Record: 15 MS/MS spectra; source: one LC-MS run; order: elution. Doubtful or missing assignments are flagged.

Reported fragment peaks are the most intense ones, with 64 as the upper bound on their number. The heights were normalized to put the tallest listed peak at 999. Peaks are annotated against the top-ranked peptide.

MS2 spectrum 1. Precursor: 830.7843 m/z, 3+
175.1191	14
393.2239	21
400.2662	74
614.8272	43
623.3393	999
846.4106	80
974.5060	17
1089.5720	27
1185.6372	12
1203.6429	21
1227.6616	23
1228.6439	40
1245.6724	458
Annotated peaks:
- y1 +R, 175.1191
- y19^2, 1089.5720
- b12, 1203.6429
- b12-18, 1185.6372
- p^2, 1245.6724
Likeliest peptide: GGVVNHANIDLLLARAC[Carbamidomethyl]QRLSGR
Estimated confidence: 35%
Other candidates: none close
Precursor neutral mass: 2489.331 Da

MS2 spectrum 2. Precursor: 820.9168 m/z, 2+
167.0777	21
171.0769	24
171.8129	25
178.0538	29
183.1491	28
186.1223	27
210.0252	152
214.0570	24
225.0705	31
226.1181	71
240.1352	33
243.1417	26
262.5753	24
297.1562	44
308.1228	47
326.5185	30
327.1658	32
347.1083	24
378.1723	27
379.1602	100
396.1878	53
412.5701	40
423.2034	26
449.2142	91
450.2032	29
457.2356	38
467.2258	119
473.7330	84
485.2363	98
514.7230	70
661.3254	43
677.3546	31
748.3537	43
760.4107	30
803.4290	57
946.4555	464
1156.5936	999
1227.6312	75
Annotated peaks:
- y7, 661.3254
- y8 +S, 748.3537
- y10 +PT, 946.4555
- y10^2, 473.7330
- y12 +PI, 1156.5936
- y13 +A, 1227.6312
- b6, 485.2363
- b2-18, 171.0769
- b5-18, 396.1878
- b6-18, 467.2258
- b8-18, 677.3546
- internal GPA, 226.1181
- internal PAA, 240.1352
- internal GPAA, 297.1562
- internal TGPA, 327.1658
Likeliest peptide: STGPAAPIPTSPSTSGGR
Estimated confidence: 90%
Other candidates: none close
Calculated monoisotopic mass: 1639.8166 Da; Precursor mass error: +1.5 ppm; Precursor neutral mass: 1639.819 Da; Residues the ladder does not order: S1-A5, P7-I8, P9-T10, P12-R18

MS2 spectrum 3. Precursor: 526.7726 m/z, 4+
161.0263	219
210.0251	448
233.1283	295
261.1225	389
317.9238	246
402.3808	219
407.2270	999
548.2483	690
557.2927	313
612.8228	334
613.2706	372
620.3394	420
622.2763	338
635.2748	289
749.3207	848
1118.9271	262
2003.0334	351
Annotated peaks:
- y3 +PYK, 407.2270
- y5 +NV, 620.3394
- b4, 548.2483
- b5 +S, 635.2748
- b6 +N, 749.3207
- y10-17^2, 612.8228
- b10-17^2, 613.2706
- internal PY-28, 233.1283
- internal PY, 261.1225
Likeliest peptide: RFEDSNIQHDIKNVPYK at M+1
Estimated confidence: 90%
Other candidates: none close
Calculated monoisotopic mass: 2102.0545 Da; Precursor neutral mass: 2103.061 Da (M+1 peak); Residues the ladder does not order: R1-D4, I7-K12, N13-V14, P15-K17

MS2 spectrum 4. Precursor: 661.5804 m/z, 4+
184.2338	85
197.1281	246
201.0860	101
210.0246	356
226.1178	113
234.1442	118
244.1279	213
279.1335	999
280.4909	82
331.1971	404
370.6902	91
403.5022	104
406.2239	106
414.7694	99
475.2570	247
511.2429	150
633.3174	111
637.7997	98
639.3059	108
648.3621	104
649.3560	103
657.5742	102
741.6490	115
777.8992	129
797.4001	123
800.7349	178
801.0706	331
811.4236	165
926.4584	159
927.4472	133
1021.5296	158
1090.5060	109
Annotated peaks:
- y2 +SK, 234.1442
- y4 +TA, 406.2239
- y6 +NK, 648.3621
- y7 +Y, 811.4236
- y8 +D, 926.4584
- y20^3, 800.7349
- b2 +N[Deamidated]K, 244.1279
- b11^2, 649.3560
- b13^2 +EQ, 777.8992
- b2-18, 226.1178
- y20^3 isotope, 801.0706
Likeliest peptide: N[Deamidated]KVVRPTLLC[Carbamidomethyl]DEQYDYNKTASK
Estimated confidence: 85%
Other candidates: none close
Calculated monoisotopic mass: 2642.3010 Da; Precursor mass error: -3.2 ppm; Precursor neutral mass: 2642.292 Da; Residues the ladder does not order: N1-K2, V3-D11, E12-Q13, N17-K18, T19-A20, S21-K22

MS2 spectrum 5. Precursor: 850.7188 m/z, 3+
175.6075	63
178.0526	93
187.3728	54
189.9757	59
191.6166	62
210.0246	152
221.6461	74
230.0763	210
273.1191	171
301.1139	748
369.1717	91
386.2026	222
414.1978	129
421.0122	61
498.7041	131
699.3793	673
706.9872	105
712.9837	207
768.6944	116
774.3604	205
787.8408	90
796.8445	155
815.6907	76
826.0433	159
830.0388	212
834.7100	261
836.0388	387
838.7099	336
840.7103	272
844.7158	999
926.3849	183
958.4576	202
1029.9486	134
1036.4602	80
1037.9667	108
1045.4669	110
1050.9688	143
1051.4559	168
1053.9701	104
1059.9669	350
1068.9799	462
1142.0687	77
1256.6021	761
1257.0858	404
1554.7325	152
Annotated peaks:
- y7, 699.3793
- y10 +SGD, 958.4576
- y21^2, 1068.9799
- y23^3 +AI, 774.3604
- b3 +GGD, 230.0763
- b4 +A, 301.1139
- b5 +I, 414.1978
- b16^2, 796.8445
- b19^2 +SGD, 926.3849
- y21-18^2, 1059.9669
- b16-18^2, 787.8408
- a4, 273.1191
- a5, 386.2026
- p-18^3, 844.7158
Likeliest peptide: GGDAIPASSRETLPSDSGDGPARLEG with a calcium ion in place of two protons (+37.947 Da); the site is not settled
Estimated confidence: 40%
Other candidates: none close
Precursor neutral mass: 2549.135 Da

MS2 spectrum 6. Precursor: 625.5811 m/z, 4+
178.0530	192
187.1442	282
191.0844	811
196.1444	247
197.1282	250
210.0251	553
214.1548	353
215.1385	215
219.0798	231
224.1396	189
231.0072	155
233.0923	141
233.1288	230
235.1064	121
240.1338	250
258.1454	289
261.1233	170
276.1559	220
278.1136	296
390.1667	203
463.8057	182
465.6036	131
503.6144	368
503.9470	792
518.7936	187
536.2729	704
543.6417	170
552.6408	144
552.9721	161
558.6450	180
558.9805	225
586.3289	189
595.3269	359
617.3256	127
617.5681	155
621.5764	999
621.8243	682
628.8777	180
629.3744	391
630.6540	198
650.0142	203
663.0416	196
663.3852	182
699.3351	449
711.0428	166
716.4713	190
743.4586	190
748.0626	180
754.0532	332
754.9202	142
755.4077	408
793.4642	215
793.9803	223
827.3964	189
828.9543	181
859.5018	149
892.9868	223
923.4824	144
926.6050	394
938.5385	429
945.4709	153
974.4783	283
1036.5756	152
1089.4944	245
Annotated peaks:
- y6, 716.4713
- y8 +PI, 926.6050
- y8^2, 463.8057
- b2 +SM, 219.0798
- a2, 191.0844
Likeliest peptide: SMYNQGTMTSTKELPIKTINIK at M+1
Estimated confidence: 60%
Other candidates: none close
Precursor neutral mass: 2498.295 Da (M+1 peak)

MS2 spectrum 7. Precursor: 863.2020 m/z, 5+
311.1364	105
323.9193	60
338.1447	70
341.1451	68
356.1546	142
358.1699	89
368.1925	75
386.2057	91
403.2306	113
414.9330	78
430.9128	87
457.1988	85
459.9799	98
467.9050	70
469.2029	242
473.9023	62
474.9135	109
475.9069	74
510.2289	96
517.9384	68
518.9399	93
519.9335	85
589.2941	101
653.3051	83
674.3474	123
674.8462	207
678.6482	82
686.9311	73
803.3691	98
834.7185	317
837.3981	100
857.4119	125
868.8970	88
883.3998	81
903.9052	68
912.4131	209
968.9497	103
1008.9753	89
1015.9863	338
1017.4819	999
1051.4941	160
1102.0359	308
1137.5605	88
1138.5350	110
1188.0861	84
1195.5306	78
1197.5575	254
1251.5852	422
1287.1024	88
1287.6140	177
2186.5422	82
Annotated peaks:
- y3 +VER, 403.2306
- y5 +AD, 589.2941
- y7 +YM, 883.3998
- y10 +NIS, 1197.5575
- y13^2 +HRN[Deamidated], 803.3691
- y14^2 +M, 868.8970
- y15^2 +S, 912.4131
- y16^2 +I, 968.9497
- y17^2 +P, 1017.4819
- y19^2 +NQ, 1138.5350
- y21^2 +PE, 1251.5852
- y21^3, 834.7185
- y22^2 +A, 1287.1024
- y3-17, 386.2057
- y15-17^2, 903.9052
- y17-17^2, 1008.9753
- b5-18, 356.1546
- b6-18, 457.1988
- internal PEN, 341.1451
- internal PENQ, 469.2029
- y22^2 isotope, 1287.6140
Likeliest peptide: GGSATTAEQKQQNQFYAPENQPISMHRN[Deamidated]NISYMADVER
Estimated confidence: 75%
Other candidates: GGSATTAEQKQQNQFYAPENQPISMHRNN[Deamidated]ISYMADVER [15%]
Precursor neutral mass: 4310.974 Da

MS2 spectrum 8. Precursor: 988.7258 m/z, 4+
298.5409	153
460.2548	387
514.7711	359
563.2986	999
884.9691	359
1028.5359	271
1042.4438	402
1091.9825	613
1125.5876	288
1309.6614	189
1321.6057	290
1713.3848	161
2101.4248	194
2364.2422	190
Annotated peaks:
- y12, 1028.5359
- y12^2, 514.7711
- y13 +P, 1125.5876
- y13^2, 563.2986
- y15 +PS, 1309.6614
- y20^2, 884.9691
- b19^2, 1042.4438
- b20^2 +V, 1091.9825
- b25^2, 1321.6057
- internal PPPPA, 460.2548
Likeliest peptide: GGRFAKC[Carbamidomethyl]DFVGQPGFNDDDVPPPPAPSPPPSAASAAASAK at M+1
Estimated confidence: 60%
Other candidates: none close
Precursor neutral mass: 3950.874 Da (M+1 peak)

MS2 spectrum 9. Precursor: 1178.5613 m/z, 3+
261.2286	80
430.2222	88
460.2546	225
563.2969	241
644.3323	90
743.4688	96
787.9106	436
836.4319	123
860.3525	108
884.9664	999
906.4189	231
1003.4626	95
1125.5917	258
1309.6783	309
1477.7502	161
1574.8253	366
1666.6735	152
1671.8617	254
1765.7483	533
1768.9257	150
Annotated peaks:
- y13, 1125.5917
- y13^2, 563.2969
- y15 +PS, 1309.6783
- y17 +PA, 1477.7502
- y18 +P, 1574.8253
- y18^2, 787.9106
- y19 +P, 1671.8617
- y19^2, 836.4319
- y20 +P, 1768.9257
- y20^2, 884.9664
- b8, 906.4189
- b9 +P, 1003.4626
- b15, 1666.6735
- b16 +V, 1765.7483
- y5-17, 430.2222
- internal PPPPA, 460.2546
Likeliest peptide: AKC[Carbamidomethyl]DFVGQPGFNDDDVPPPPAPSPPPSAASAAASAK
Estimated confidence: 90%
Other candidates: none close
Calculated monoisotopic mass: 3532.6569 Da; Precursor mass error: +1.5 ppm; Precursor neutral mass: 3532.662 Da; Residues the ladder does not order: A1-Q8, G10-D15, P20-A21, P22-S23, P24-K36

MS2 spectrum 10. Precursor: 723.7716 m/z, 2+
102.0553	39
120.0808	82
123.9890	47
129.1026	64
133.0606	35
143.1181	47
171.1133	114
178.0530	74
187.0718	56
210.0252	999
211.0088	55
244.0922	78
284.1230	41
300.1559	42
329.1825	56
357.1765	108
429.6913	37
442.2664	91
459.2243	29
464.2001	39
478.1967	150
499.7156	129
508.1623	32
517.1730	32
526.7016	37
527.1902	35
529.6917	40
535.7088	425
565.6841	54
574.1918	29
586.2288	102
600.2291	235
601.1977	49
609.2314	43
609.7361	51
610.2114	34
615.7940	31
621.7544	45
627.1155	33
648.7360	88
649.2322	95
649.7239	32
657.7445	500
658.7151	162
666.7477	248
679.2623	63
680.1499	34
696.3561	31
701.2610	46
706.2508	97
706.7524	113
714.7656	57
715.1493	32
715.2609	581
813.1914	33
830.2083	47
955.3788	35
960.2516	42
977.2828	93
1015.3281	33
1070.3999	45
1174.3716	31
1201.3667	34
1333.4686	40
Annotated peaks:
- y1 +N, 133.0606
- y7, 830.2083
- y8 +F, 977.2828
- y12, 1333.4686
- b2 +LG, 171.1133
- b3 +E, 300.1559
- b4 +G, 357.1765
- b9, 955.3788
- b10 +D, 1070.3999
- y7-17, 813.1914
- y8-17, 960.2516
- a2, 143.1181
- a4, 329.1825
- p-18^2, 714.7656
- p-17^2, 715.2609
- internal GEG, 244.0922
- imm E, 102.0553
- imm F, 120.0808
Likeliest peptide: LGEGIFDANDEDN plus a calcium ion in place of two protons (+37.947 Da), site not determined
Estimated confidence: 75%
Other candidates: none close
Precursor neutral mass: 1445.529 Da

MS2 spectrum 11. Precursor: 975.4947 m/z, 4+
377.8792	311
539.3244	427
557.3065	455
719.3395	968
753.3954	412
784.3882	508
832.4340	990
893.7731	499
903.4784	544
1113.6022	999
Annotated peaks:
- y7, 719.3395
- y8 +I, 832.4340
- y9 +A, 903.4784
- y11 +PL, 1113.6022
- y11^2, 557.3065
- b20^3, 784.3882
Likeliest peptide: SLRRYDEPLTLLHEAPDTQDASSTSPLAIGSQQGSR at M+2
Estimated confidence: 60%
Other candidates: none close
Precursor neutral mass: 3897.950 Da (M+2 peak)

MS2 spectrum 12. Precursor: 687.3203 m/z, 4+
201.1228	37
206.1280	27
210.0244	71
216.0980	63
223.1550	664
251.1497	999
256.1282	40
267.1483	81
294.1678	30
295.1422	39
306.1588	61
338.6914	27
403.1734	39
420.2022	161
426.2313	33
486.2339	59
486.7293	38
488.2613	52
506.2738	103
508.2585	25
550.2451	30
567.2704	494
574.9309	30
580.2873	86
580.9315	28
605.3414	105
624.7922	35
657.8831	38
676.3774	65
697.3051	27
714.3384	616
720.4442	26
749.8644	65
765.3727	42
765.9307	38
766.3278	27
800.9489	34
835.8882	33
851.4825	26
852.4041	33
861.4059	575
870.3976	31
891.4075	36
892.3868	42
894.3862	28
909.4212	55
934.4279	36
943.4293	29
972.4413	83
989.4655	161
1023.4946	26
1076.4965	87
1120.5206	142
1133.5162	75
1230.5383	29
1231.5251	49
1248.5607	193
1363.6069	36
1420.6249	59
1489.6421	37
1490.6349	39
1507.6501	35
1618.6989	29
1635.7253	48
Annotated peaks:
- y2 +MR, 306.1588
- y3 +N, 420.2022
- y4 +F, 567.2704
- y5 +F, 714.3384
- y6 +F, 861.4059
- y7 +Q, 989.4655
- y8 +S, 1076.4965
- y9 +G, 1133.5162
- y12 +NQN[Deamidated], 1490.6349
- y24^3, 870.3976
- b2 +HL, 251.1497
- b5 +PGT, 506.2738
- b6 +V, 605.3414
- b7 +A, 676.3774
- b7^2, 338.6914
- b10^2 +MAH, 508.2585
- b12^2 +SG, 580.2873
- b15^2 +PNQ, 749.8644
- b17^2 +N[Deamidated]G, 835.8882
- b19^2 +SQ, 943.4293
- y3-17, 403.1734
- y4-17, 550.2451
- y5-17, 697.3051
- y7-17, 972.4413
- y10-18, 1230.5383
- y10-17, 1231.5251
- b5-18, 488.2613
- b6-18^2, 294.1678
- b19-18^2, 934.4279
- a2, 223.1550
- internal TV, 201.1228
- internal SQ, 216.0980
- internal PGT, 256.1282
- internal FF-28, 267.1483
- internal FF, 295.1422
- internal PGTVA, 426.2313
Likeliest peptide: HLPGTVAMAHSGPNQN[Deamidated]GSQFFFNMR
Estimated confidence: 98%
Other candidates: none close
Calculated monoisotopic mass: 2745.2540 Da; Precursor mass error: -0.7 ppm; Precursor neutral mass: 2745.252 Da; Residues the ladder does not order: P3-T5, M8-H10, S11-G12, N14-Q15, M24-R25

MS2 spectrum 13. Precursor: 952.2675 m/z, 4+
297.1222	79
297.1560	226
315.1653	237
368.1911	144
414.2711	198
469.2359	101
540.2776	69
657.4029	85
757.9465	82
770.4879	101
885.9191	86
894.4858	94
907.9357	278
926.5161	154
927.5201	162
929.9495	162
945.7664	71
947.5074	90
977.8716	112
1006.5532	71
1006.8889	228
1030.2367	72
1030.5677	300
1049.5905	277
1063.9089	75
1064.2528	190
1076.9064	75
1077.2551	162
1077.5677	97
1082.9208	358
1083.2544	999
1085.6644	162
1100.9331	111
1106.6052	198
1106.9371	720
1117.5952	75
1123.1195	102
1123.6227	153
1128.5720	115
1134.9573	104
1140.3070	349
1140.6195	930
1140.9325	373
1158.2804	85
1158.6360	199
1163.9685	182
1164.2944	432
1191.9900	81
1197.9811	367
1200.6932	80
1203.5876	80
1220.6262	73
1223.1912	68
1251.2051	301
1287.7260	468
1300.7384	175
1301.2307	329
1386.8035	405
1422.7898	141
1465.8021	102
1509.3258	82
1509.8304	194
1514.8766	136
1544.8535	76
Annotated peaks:
- y5, 657.4029
- y6 +L, 770.4879
- y9 +TTL, 1085.6644
- y10 +D, 1200.6932
- y11 +S, 1287.7260
- y12 +V, 1386.8035
- y13 +K, 1514.8766
- y13^2, 757.9465
- y18^2, 1049.5905
- y19^2 +F, 1123.1195
- y20^2 +A, 1158.6360
- y22^2 +GK, 1251.2051
- y23^2 +V, 1300.7384
- y27^2, 1465.8021
- y28^2 +S, 1509.3258
- y28^3, 1006.5532
- y29^2 +A, 1544.8535
- y29^3, 1030.2367
- y30^3 +T, 1063.9089
- y31^3 +G, 1082.9208
- y32^3 +A, 1106.6052
- y34^3 +AT, 1163.9685
- b3 +VNT, 315.1653
- b3-18, 297.1560
- b4-18, 368.1911
- b5-18, 469.2359
- b6-18, 540.2776
- p-17^4, 947.5074
- y28^3 isotope, 1006.8889
- y29^3 isotope, 1030.5677
- y30^3 isotope, 1064.2528
- y31^3 isotope, 1083.2544
- y32^3 isotope, 1106.9371
- y19^2 isotope, 1123.6227
- y34^3 isotope, 1164.2944
- y23^2 isotope, 1301.2307
- y28^2 isotope, 1509.8304
Likeliest peptide: VNTATAGTASSGSVVGKAFPVC[Carbamidomethyl]NLKVSDTTLLQQLIR at M+2
Estimated confidence: 99%
Other candidates: none close
Calculated monoisotopic mass: 3803.0251 Da; Precursor neutral mass: 3805.041 Da (M+2 peak); Residues the ladder does not order: V1-T3, A4-T5, S11-V14, G16-K17, P20-L24, T29-L31, Q33-R37

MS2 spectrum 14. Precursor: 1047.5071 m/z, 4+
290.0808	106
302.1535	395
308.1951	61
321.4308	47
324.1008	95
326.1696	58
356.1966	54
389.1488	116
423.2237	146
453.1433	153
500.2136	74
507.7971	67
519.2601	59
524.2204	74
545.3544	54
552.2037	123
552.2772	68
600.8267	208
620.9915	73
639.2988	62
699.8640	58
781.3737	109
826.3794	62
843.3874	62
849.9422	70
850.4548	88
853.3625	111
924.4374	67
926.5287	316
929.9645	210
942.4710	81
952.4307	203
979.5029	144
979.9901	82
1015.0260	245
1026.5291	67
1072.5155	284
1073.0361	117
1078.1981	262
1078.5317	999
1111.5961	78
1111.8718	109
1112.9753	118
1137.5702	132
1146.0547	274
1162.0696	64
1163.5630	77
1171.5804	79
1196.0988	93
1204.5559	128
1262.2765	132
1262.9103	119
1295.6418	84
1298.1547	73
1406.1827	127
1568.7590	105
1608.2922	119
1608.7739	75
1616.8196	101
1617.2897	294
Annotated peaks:
- y8^2, 507.7971
- y10^2 +AD, 600.8267
- y15^2, 849.9422
- y16^2 +C[Carbamidomethyl], 929.9645
- y17^2 +V, 979.5029
- y18^2 +A, 1015.0260
- y19^2 +D, 1072.5155
- y20^2 +F, 1146.0547
- y29^2, 1616.8196
- y29^3, 1078.1981
- b3 +MGI, 302.1535
- b7, 853.3625
- b8 +V, 952.4307
- y9-18, 1111.5961
- y20-17^2, 1137.5702
- y29-17^2, 1608.2922
- a8, 924.4374
- internal PPL, 308.1951
- internal EVP, 326.1696
- internal C[Carbamidomethyl]EV, 389.1488
- internal EVPP, 423.2237
- internal YC[Carbamidomethyl]E, 453.1433
- internal PPLDES, 639.2988
- y29^3 isotope, 1078.5317
Likeliest peptide: MGIVYC[Carbamidomethyl]EVPPLDESGFVFDAVC[Carbamidomethyl]GVNIDADEAERVVRR at M+3
Estimated confidence: 90%
Other candidates: none close
Calculated monoisotopic mass: 4182.9813 Da; Precursor neutral mass: 4185.999 Da (M+3 peak); Residues the ladder does not order: M1-I3, V4-E7, P9-V17, G23-D27, A28-D29, E30-R37

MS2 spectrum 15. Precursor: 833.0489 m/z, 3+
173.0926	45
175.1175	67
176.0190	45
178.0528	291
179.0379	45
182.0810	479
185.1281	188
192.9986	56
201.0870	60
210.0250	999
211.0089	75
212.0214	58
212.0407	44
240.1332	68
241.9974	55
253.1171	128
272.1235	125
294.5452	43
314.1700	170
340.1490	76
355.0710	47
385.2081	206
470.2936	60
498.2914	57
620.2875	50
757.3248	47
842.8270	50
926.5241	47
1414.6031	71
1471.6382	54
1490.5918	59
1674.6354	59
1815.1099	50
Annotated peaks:
- y1 +Y, 182.0810
- y2 +A, 253.1171
- y3 +S, 340.1490
- b2 +LA, 185.1281
- b3 +E, 314.1700
- b4 +A, 385.2081
- b5 +L, 498.2914
- a5, 470.2936
- internal AEA, 272.1235
Likeliest peptide: LAEALEEGMEELMAHTMTAVSAY
Estimated confidence: 90%
Other candidates: none close
Calculated monoisotopic mass: 2496.1222 Da; Precursor mass error: +1.0 ppm; Precursor neutral mass: 2496.125 Da; Residues the ladder does not order: L1-A2, E6-V20

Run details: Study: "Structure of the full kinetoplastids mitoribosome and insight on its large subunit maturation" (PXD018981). Species in the dataset: Leishmania tarentolae and Trypanosoma cruzi cruzi. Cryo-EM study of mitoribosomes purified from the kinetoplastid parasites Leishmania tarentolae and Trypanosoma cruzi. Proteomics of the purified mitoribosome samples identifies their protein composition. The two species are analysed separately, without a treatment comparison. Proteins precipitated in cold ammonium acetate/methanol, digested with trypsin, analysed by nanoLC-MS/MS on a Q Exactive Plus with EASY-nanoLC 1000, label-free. The peptides result from digestion with trypsin.